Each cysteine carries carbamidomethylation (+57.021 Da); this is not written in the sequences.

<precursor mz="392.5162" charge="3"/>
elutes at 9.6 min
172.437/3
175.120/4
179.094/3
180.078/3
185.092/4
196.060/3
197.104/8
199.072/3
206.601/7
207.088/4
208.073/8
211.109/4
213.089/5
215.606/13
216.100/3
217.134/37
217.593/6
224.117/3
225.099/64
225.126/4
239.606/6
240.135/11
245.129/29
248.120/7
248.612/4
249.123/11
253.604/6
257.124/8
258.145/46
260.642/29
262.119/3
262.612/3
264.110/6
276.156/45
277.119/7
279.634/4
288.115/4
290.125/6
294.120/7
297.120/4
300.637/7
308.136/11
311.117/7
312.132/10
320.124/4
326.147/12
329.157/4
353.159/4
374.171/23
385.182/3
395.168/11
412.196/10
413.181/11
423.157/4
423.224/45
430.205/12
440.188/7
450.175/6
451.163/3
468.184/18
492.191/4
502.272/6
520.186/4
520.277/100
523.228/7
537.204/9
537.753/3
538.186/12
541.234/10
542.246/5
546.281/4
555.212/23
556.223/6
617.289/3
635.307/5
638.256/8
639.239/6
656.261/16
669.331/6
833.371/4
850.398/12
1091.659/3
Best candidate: TSHSQDPFEK [99%]
Mods: none
Elemental formula: C50H74N14O19
Share of listed intensity explained: 71%
Bonds covered: 7 of 9
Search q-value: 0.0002
Precursor neutral mass: 1174.527 Da
Stretches of unproven order: S2-H3, E9-K10
Labelled peaks:
mz,ion
520.28,y4
225.10,internal-SH
258.15,y2-H2O
276.16,y2
423.22,y3
217.13,internal-PF-CO
260.64,y4++
245.13,internal-PF
374.17,internal-PFE
468.18,internal-HSQD
656.26,b6
850.40,y7
326.15,b3
249.12,internal-FE-CO
413.18,b4
395.17,b4-H2O
308.14,b3-H2O
312.13,internal-SHS
541.23,b5
197.10,internal-SH-CO
638.26,b6-H2O
277.12,internal-FE
294.12,internal-SHS-H2O
523.23,b5-H2O
440.19,internal-SHSQ
502.27,y4-H2O
639.24,b6-NH3
635.31,y5
213.09,internal-DP
207.09,internal-SH-H2O
833.37,y7-NH3
185.09,internal-DP-CO
320.12,b6-NH3++
353.16,internal-HSQ
262.61,b5-NH3++
262.12,b5-H2O++
537.75,y9++
617.29,y5-H2O
216.10,internal-SQ
385.18,a4

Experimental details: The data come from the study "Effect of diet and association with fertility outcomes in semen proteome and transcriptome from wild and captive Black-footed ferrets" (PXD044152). Origin (species): Mustela nigripes. Semen from wild and captive black-footed ferrets kept on different diets (wild prairie dog diet, control horsemeat diet, vitamin E supplemented diet, carcass diet) was profiled by proteomics and transcriptomics to explore links between diet, captivity and fertility. For proteomics, semen from animals of the same diet group was pooled because protein amounts were small. Protease for the digest: trypsin.